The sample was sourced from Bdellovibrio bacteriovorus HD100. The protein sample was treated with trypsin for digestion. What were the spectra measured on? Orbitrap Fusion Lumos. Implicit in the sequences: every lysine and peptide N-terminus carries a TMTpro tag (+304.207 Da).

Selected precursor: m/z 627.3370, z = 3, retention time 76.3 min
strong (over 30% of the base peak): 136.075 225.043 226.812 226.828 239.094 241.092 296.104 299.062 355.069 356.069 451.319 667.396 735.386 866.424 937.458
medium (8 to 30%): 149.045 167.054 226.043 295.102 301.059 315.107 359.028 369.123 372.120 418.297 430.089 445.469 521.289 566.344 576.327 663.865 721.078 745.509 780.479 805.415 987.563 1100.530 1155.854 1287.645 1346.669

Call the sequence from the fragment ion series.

Precursor m/z 627.3370 at 3+ works out to 1878.989 Da neutral mass.

y series (read from the C-terminus; start 19.018, water plus a proton):
y1 451.319: +432.301 = K(+304.21)
y2 566.344: +115.025 = D
y3 667.396: +101.052 = T
y4 780.479: +113.083 = L/I
Beyond the last y ion, up to the whole peptide (MH+): 1099.52 = an unresolved gap

b series, reading in from the N-terminus, initial value a proton (1.007):
b1 418.297: +417.290 = L/I with the terminal +304.21
b? 735.386: +317.089 = an unresolved gap
b? 866.424: +131.038 = M
b? 937.458: +71.034 = A
b? 1100.530: +163.072 = Y

From these steps alone: L<gap 317.089>MAYLTDK. Mass does not tell L from I, so L stands for either.

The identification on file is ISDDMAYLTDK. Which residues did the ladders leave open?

317.089 Da is SDD, whose residues add up to 317.086.
The peptide's calculated mass is 1878.989 Da.

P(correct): 0.99
Annotated peaks: 136.075 [Y immonium], 418.297 [b1], 451.319 [y1], 566.344 [y2], 667.396 [y3], 735.386 [b4], 780.479 [y4], 866.424 [b5], 937.458 [b6], 1100.530 [b7]